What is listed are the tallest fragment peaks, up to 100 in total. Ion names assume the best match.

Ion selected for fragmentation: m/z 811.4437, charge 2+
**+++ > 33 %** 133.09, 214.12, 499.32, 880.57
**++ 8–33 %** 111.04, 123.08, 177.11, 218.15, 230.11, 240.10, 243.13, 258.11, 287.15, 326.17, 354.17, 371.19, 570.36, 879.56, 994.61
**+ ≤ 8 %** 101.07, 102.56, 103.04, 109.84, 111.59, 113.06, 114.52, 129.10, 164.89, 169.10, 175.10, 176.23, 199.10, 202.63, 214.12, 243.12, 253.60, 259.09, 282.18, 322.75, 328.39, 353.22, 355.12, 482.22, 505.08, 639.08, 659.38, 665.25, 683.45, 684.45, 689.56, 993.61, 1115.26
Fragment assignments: y2 (218.15), y5 (499.32), y6 (570.36), y7 (683.45), y9 (879.56), y10 (993.61), b2 (258.11), b3 (371.19), y1-H2O (129.10), b2-H2O (240.10), b3-NH3 (354.17), b4-H2O (482.22), a1 (101.07), a2 (230.11), int(LAP) (282.18), int(LAPA) (353.22)
Likeliest peptide: QEIEENPVLAPAIAK
Match confidence: 99%
Theoretical neutral mass: 1620.8723 Da
Precursor error: +0.3 ppm
Intensity explained: 35%
Backbone bonds with an ion: 8 of 14
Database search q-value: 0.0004
Source protein: Slr0244 protein (slr0244, P72700)
Location: 191-205
Residues the ladder does not order: Q1-E2, P7-V8, P11-I13, A14-K15

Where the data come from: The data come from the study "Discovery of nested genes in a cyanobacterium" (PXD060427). The sample under study is from Synechocystis sp. PCC 6803. Recorded for this sample: strain: PCC 6803 wild type; material: cells; genotype: wild type carrying rhamnose-inducible FLAG-tagged protein plasmid; medium: CD medium, high-density cultivation; time: 24 h after rhamnose induction; extract: anti-FLAG co-immunoprecipitation eluate. enzyme=trypsin. MS instrument: Q Exactive HF. Fragments with a clear isotope pattern were recalculated as singly charged ions.